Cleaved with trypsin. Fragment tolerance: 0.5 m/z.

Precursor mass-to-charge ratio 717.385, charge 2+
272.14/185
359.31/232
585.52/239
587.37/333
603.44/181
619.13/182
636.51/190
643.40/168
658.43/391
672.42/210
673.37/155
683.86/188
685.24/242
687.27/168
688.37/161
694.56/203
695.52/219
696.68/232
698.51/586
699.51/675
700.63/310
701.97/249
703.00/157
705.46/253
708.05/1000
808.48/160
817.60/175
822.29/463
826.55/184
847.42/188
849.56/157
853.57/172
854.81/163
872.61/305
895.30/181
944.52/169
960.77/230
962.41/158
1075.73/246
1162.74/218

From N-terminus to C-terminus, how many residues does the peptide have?
Residue count: 13.

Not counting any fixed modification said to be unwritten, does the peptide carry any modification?
No, nothing to report.

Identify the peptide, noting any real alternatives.
TVFDVTLADLSPR
How sure: near certain, 98%

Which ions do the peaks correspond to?
272.14 -> y2; 359.31 -> y3; 587.37 -> y5; 658.43 -> y6; 872.61 -> y8; 847.42 -> b8; 962.41 -> b9; 1075.73 -> b10; 1162.74 -> b11; 944.52 -> b9-H2O; 708.05 -> prec-H2O++

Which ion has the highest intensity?
m/z 708.05 is prec-H2O++: the whole peptide after loss of water.

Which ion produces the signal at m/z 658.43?
At m/z 658.43: y6, corresponding to the last 6 residues (ADLSPR), charge 1+.

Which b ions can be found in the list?
b8, b9, b10 and b11.